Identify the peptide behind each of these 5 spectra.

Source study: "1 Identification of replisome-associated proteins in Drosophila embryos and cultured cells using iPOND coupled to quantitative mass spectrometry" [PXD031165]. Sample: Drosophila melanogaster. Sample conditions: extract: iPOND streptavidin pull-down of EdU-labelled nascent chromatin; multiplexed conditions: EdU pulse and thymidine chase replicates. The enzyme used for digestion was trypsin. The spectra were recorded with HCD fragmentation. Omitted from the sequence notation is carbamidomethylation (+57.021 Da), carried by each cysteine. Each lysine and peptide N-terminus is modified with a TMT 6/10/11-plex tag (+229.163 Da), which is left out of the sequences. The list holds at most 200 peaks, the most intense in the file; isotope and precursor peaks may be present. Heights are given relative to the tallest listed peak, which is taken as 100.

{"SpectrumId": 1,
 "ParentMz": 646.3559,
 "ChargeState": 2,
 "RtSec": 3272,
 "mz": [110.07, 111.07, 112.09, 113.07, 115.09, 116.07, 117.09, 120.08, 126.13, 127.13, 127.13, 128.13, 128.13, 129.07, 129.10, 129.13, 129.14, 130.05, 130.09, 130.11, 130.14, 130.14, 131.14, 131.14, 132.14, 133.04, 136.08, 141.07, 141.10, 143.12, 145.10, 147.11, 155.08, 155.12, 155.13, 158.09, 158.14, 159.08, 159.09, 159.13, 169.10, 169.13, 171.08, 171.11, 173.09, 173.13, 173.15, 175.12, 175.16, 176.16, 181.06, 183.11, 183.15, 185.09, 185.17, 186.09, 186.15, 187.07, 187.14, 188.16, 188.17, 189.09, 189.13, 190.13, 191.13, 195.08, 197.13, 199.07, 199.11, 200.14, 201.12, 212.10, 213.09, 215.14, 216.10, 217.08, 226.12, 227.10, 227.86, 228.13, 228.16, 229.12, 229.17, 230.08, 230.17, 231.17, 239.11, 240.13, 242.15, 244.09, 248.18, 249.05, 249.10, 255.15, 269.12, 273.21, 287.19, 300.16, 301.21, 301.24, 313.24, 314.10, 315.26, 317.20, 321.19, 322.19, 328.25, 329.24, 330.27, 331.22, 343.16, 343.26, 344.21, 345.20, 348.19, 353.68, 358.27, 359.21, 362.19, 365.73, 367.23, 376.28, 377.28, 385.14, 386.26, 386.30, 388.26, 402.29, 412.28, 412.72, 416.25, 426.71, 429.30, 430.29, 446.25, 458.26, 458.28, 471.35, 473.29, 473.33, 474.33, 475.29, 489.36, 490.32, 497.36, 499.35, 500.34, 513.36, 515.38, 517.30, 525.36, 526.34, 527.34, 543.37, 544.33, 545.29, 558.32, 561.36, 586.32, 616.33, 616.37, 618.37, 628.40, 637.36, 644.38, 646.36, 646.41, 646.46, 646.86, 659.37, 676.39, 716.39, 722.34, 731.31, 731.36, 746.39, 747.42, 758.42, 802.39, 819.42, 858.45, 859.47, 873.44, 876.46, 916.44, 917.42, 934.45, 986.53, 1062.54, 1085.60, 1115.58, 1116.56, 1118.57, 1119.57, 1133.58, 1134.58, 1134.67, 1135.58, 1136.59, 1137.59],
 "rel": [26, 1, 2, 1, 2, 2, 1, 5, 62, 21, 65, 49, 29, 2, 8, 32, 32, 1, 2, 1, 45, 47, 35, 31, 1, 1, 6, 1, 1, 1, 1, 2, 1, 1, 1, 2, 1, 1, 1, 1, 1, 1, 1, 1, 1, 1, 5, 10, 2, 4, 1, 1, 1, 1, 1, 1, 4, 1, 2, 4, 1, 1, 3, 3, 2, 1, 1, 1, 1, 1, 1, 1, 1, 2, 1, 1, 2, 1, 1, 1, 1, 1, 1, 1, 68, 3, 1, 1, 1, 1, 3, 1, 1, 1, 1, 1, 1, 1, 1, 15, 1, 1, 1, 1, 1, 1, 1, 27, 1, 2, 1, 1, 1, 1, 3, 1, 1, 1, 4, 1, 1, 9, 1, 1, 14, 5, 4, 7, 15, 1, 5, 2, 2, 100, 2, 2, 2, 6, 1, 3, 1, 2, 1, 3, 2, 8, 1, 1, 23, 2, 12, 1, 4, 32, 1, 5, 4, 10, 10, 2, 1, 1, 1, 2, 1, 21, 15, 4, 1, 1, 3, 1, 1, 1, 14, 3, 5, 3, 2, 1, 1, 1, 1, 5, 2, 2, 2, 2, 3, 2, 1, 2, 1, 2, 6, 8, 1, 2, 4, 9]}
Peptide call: WEADANK (confidence 0.90)
Modifications: only the fixed ones
Bonds covered: 6 of 6
From protein: GH25425p (Dmel\CG6180, Q9VK60)
Neutral mass: 1290.697 Da
Fragment ions: 126.13 is reporter | 127.13 is reporter | 127.13 is reporter | 128.13 is reporter | 128.13 is reporter | 129.13 is reporter | 129.14 is reporter | 130.14 is reporter | 130.14 is reporter | 131.14 is reporter | 131.14 is reporter | 132.14 is reporter M+1 | 159.09 is imm. W | 230.17 is tag ion | 231.17 is tag ion M+1 | 358.27 is y1-H2O | 376.28 is y1 | 377.28 is y1 M+1 | 388.26 is a1 | 416.25 is b1 | 473.29 is y2-NH3 | 490.32 is y2 | 517.30 is a2 | 544.33 is y3-NH3 | 545.29 is b2 | 561.36 is y3 | 616.33 is b3 | 637.36 is precursor-H2O++ | 646.36 is precursor++ | 646.86 is precursor++ M+1 | 676.39 is y4 | 731.36 is b4 | 747.42 is y5 | 802.39 is b5 | 858.45 is y6-H2O | 876.46 is y6 | 916.44 is b6

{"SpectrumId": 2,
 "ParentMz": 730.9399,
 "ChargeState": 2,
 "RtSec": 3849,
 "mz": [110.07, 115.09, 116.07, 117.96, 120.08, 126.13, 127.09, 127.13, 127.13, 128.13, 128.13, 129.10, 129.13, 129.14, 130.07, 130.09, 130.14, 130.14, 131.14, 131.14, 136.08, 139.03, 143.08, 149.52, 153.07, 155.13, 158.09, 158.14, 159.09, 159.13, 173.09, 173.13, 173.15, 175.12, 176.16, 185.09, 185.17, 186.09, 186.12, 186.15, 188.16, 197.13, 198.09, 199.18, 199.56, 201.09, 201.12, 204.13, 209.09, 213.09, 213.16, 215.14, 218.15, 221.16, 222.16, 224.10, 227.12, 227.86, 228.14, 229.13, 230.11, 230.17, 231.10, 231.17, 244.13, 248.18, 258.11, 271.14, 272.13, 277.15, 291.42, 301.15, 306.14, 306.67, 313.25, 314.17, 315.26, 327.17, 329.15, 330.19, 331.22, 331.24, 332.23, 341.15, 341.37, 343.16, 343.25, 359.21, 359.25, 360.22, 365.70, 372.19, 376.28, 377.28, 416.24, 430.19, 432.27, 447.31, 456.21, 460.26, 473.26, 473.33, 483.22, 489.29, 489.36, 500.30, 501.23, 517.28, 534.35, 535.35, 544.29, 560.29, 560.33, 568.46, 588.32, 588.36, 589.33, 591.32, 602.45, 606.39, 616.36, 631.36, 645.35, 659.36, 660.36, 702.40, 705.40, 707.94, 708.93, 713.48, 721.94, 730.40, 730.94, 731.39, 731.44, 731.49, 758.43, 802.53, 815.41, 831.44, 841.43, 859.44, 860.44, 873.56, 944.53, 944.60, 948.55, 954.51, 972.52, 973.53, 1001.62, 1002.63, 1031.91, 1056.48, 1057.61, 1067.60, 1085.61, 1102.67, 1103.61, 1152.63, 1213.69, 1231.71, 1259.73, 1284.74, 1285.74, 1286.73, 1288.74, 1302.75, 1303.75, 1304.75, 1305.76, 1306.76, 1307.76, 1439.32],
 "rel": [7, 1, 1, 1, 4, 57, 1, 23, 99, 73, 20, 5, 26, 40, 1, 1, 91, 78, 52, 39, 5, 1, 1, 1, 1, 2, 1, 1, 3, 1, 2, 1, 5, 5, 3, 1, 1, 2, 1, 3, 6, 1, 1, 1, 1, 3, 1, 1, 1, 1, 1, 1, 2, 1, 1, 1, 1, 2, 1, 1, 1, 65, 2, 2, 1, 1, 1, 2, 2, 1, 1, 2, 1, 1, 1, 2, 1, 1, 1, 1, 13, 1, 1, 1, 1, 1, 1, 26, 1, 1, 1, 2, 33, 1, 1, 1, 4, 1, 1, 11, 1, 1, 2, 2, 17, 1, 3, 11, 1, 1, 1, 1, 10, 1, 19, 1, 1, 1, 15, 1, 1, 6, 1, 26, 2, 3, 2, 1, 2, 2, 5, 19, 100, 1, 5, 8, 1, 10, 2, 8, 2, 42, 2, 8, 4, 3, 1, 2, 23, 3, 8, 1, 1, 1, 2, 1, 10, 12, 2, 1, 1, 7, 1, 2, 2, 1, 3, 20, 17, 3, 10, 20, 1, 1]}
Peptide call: ETGAAAELLK (confidence 0.99)
Modifications: only the fixed ones
Bonds covered: 8 of 9
Neutral mass: 1459.865 Da
Fragment ions: 115.09 is int AA-CO | 126.13 is reporter | 127.13 is reporter | 127.13 is reporter | 128.13 is reporter | 128.13 is reporter | 129.13 is reporter | 129.14 is reporter | 130.14 is reporter | 130.14 is reporter | 131.14 is reporter | 131.14 is reporter | 143.08 is int AA | 173.09 is int AE-CO | 201.09 is int AE | 230.11 is int TGA | 230.17 is tag ion | 231.17 is tag ion M+1 | 271.14 is int GAAA | 272.13 is int AAE | 301.15 is int TGAA | 314.17 is int AEL | 331.22 is a1 | 343.16 is int AAAE | 359.21 is b1 | 359.25 is y1-NH3 | 360.22 is b1 M+1 | 376.28 is y1 | 377.28 is y1 M+1 | 432.27 is a2 | 460.26 is b2 | 489.29 is a3 | 489.36 is y2 | 517.28 is b3 | 560.33 is a4 | 588.32 is b4 | 589.33 is b4 M+1 | 602.45 is y3 | 631.36 is a5 | 659.36 is b5 | 660.36 is b5 M+1 | 713.48 is y4-H2O | 721.94 is precursor-H2O++ | 730.94 is precursor++ | 731.44 is precursor++ M+1 | 802.53 is y5 | 831.44 is a7 | 841.43 is b7-H2O | 859.44 is b7 | 860.44 is b7 M+1 | 873.56 is y6 | 944.53 is a8 | 944.60 is y7 | 954.51 is b8-H2O | 972.52 is b8 | 973.53 is b8 M+1 | 1001.62 is y8 | 1002.63 is y8 M+1 | 1057.61 is a9 | 1067.60 is b9-H2O | 1085.61 is b9 | 1102.67 is y9

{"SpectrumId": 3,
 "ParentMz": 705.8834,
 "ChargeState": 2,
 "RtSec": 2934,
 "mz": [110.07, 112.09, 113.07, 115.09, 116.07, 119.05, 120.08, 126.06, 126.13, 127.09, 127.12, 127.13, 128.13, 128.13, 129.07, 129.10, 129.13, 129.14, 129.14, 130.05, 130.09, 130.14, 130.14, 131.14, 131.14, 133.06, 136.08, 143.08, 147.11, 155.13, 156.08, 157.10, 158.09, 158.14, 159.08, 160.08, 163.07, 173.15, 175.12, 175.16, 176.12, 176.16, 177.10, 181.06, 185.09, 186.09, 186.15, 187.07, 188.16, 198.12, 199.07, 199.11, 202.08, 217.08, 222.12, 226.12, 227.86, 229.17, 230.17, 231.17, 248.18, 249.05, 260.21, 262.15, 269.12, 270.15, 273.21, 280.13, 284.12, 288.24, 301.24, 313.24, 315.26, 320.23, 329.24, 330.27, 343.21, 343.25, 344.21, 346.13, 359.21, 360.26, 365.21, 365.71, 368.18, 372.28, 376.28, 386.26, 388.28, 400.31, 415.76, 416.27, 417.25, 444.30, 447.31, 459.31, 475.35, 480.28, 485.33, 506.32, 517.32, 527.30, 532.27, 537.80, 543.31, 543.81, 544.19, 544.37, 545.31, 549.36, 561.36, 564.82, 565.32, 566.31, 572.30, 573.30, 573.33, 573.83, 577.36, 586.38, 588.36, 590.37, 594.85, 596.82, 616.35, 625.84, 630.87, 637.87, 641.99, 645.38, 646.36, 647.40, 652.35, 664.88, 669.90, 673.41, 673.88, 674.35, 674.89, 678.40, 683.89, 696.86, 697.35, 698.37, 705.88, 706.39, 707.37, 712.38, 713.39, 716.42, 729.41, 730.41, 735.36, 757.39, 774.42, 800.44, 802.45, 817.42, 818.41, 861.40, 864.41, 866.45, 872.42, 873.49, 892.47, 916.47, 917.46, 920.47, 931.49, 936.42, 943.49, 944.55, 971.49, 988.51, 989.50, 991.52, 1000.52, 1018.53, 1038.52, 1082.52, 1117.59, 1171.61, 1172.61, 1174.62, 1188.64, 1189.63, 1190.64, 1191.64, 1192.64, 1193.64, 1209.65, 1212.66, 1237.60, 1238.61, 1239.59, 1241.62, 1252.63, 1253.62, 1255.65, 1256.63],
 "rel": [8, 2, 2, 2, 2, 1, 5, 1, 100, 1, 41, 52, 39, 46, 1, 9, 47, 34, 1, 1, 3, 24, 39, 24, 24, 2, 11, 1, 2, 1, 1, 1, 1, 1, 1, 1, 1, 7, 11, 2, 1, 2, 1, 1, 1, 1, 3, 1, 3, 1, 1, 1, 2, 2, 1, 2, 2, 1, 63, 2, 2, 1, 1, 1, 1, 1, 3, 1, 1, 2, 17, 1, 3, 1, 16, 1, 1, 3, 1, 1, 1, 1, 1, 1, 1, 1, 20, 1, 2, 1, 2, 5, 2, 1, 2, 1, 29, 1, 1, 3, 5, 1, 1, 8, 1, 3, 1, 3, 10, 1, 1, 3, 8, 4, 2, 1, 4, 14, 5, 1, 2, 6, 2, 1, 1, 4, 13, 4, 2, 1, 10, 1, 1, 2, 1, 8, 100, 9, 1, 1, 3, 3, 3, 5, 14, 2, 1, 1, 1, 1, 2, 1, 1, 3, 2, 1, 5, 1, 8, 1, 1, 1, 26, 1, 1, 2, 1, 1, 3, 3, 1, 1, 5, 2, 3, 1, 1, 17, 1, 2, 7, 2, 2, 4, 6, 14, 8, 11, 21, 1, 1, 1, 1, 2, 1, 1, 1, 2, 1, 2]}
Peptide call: VSEEM(ox)DVK (confidence 0.99)
Modifications: oxidation on M5
Bonds covered: 7 of 7
From protein: ATP-dependent RNA helicase DHX15 homolog (Dhx15, Q7K3M5)
Neutral mass: 1409.752 Da
Fragment ions: 126.13 is reporter | 127.12 is reporter | 127.13 is reporter | 128.13 is reporter | 128.13 is reporter | 129.13 is reporter | 129.14 is reporter | 129.14 is reporter | 130.14 is reporter | 130.14 is reporter | 131.14 is reporter | 131.14 is reporter | 230.17 is tag ion | 231.17 is tag ion M+1 | 301.24 is a1 | 329.24 is b1 | 376.28 is y1 | 388.28 is a2 | 416.27 is b2 | 475.35 is y2 | 517.32 is a3 | 527.30 is b3-H2O | 545.31 is b3 | 590.37 is y3 | 646.36 is a4 | 673.41 is y4-CH4SO | 673.88 is precursor-CH4SO++ | 674.35 is b4 | 705.88 is precursor++ | 757.39 is b5-CH4SO | 802.45 is y5-CH4SO | 866.45 is y5 | 872.42 is b6-CH4SO | 931.49 is y6-CH4SO | 936.42 is b6 | 971.49 is b7-CH4SO | 1018.53 is y7-CH4SO | 1082.52 is y7

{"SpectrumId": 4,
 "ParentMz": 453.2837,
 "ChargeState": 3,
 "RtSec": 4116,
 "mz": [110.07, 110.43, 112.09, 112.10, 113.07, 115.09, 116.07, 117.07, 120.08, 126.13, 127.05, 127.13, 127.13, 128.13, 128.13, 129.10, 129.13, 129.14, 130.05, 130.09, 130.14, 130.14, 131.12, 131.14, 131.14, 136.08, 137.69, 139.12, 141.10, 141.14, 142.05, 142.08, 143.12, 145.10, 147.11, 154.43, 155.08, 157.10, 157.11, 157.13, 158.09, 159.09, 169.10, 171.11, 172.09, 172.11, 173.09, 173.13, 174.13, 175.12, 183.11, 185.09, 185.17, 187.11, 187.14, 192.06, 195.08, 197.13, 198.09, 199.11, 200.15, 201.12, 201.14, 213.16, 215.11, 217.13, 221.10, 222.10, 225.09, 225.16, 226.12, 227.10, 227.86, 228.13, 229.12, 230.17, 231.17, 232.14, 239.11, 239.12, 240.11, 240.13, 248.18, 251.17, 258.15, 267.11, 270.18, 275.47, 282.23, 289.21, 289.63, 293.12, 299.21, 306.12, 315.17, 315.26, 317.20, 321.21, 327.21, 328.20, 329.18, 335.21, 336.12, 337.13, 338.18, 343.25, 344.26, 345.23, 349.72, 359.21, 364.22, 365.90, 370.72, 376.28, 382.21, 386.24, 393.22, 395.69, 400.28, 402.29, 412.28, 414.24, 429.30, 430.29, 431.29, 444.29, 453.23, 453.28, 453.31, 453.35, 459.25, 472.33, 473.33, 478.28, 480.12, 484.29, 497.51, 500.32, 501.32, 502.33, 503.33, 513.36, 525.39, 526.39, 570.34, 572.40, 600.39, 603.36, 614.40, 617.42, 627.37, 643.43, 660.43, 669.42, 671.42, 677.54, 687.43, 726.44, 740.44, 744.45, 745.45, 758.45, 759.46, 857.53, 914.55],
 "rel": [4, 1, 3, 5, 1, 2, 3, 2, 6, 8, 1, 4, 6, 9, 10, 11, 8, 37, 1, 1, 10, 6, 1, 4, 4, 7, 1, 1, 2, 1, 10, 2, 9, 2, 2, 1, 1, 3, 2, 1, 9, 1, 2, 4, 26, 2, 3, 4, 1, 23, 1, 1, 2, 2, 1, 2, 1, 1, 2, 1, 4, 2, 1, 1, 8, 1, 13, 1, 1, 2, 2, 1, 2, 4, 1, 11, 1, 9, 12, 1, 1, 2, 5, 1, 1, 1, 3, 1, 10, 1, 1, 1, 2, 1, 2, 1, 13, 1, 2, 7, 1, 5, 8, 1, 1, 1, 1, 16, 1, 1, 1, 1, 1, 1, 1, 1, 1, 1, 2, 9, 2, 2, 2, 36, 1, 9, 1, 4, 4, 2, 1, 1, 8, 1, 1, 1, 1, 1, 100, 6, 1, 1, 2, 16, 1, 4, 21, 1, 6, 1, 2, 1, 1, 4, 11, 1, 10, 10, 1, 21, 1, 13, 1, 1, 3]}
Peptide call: SLAVSGLGVIGR (confidence 0.99)
Modifications: only the fixed ones
Bonds covered: 11 of 11
From protein: DNA topoisomerase 2 (Top2, P15348)
Neutral mass: 1356.829 Da
Fragment ions: 112.09 is imm. R-NH3 | 126.13 is reporter | 127.13 is reporter | 127.13 is reporter | 128.13 is reporter | 128.13 is reporter | 129.10 is int GV-CO | 129.13 is reporter | 129.14 is reporter | 130.14 is reporter | 130.14 is reporter | 131.14 is reporter | 131.14 is reporter | 143.12 is int AV-CO | 157.10 is int GV | 157.11 is y1-H2O | 158.09 is y1-NH3 | 169.10 is int VS-H2O | 171.11 is int AV | 175.12 is y1 | 185.17 is int VI-CO | 187.11 is int VS | 213.16 is int VI | 215.11 is y2-NH3 | 228.13 is int GLG | 230.17 is tag ion | 231.17 is tag ion M+1 | 232.14 is y2 | 240.13 is int AVS-H2O | 258.15 is int AVS | 270.18 is int LGV | 289.21 is a1 | 315.17 is int AVSG | 317.20 is b1 | 327.21 is int GLGV | 328.20 is y3-NH3 | 345.23 is y3 | 370.72 is y8-H2O++ | 402.29 is a2 | 412.28 is b2-H2O | 430.29 is b2 | 431.29 is b2 M+1 | 444.29 is y4 | 473.33 is a3 | 484.29 is y5-NH3 | 501.32 is b3 | 502.33 is b3 M+1 | 503.33 is b3 M+2 | 572.40 is a4 | 600.39 is b4 | 614.40 is y6 | 669.42 is b5-H2O | 671.42 is y7 | 687.43 is b5 | 726.44 is b6-H2O | 740.44 is y8-H2O | 744.45 is b6 | 745.45 is b6 M+1 | 758.45 is y8 | 759.46 is y8 M+1 | 857.53 is b7 | 914.55 is b8

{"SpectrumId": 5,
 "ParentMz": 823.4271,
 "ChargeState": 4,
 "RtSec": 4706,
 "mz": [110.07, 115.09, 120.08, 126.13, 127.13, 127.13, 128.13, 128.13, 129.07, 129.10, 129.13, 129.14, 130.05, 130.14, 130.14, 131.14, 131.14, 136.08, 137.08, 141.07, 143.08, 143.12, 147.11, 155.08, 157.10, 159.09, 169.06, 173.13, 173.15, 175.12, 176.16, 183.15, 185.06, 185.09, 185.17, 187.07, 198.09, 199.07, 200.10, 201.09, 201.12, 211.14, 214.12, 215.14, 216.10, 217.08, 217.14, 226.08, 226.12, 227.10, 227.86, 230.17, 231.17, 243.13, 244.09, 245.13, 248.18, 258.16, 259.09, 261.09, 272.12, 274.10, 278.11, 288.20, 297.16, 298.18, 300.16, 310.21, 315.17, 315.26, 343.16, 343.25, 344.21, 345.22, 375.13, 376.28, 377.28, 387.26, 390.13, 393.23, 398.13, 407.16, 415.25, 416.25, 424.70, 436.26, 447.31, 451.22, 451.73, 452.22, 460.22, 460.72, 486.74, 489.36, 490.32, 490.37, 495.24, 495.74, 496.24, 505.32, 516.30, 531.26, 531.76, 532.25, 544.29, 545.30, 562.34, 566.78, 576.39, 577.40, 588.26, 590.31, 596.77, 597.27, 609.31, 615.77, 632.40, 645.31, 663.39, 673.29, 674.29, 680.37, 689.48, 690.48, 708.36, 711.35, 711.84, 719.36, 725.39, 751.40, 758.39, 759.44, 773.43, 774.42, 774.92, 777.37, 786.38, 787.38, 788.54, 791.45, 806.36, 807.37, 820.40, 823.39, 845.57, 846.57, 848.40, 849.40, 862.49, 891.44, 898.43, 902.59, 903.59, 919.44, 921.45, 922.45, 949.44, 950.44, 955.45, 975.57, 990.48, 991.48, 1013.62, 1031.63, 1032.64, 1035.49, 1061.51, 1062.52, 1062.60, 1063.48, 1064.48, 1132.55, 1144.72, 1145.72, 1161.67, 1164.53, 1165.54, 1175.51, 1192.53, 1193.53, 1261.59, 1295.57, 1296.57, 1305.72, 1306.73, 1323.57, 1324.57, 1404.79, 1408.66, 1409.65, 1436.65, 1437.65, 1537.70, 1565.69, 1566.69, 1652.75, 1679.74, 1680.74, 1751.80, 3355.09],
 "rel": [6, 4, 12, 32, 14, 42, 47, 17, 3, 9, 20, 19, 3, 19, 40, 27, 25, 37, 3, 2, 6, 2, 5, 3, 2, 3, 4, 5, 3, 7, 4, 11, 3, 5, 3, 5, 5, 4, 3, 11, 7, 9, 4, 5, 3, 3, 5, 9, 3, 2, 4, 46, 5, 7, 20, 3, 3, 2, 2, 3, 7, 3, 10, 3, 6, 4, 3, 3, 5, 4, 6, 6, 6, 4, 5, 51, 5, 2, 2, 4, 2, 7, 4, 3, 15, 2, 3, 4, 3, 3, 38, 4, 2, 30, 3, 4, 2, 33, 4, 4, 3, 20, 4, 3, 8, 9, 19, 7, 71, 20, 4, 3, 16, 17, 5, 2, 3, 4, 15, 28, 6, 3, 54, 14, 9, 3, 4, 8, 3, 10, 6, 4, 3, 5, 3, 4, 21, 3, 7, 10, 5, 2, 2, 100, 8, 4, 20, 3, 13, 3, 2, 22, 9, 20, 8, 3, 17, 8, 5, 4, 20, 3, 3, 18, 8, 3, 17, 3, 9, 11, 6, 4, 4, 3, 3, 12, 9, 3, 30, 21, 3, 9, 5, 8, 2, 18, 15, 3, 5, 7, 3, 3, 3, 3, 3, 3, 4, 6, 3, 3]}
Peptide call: SWSEEAAAAEAAGESPIVGSVSLAQTGEK (confidence 0.99)
Modifications: only the fixed ones
Bonds covered: 20 of 28
From protein: La-related protein 1 (larp, Q9VAW5)
Neutral mass: 3289.679 Da
Fragment ions: 126.13 is reporter | 127.13 is reporter | 127.13 is reporter | 128.13 is reporter | 128.13 is reporter | 129.13 is reporter | 129.14 is reporter | 130.14 is reporter | 130.14 is reporter | 131.14 is reporter | 131.14 is reporter | 159.09 is imm. W | 200.10 is int AAG | 214.12 is int AAA | 230.17 is tag ion | 231.17 is tag ion M+1 | 272.12 is int EAA | 274.10 is int GES | 298.18 is int SPI | 310.21 is int PIV | 343.16 is int EAAA | 376.28 is y1 | 377.28 is y1 M+1 | 505.32 is y2 | 562.34 is y3 | 590.31 is b3 | 663.39 is y4 | 719.36 is b4 | 759.44 is y13++ | 773.43 is y5-H2O | 774.42 is y5-NH3 | 791.45 is y5 | 820.40 is a5 | 848.40 is b5 | 849.40 is b5 M+1 | 862.49 is y6 | 891.44 is a6 | 919.44 is b6 | 975.57 is y7 | 990.48 is b7 | 991.48 is b7 M+1 | 1061.51 is b8 | 1062.52 is b8 M+1 | 1062.60 is y8 | 1132.55 is b9 | 1161.67 is y9 | 1261.59 is b10 | 1305.72 is y11 | 1306.73 is y11 M+1 | 1404.79 is y12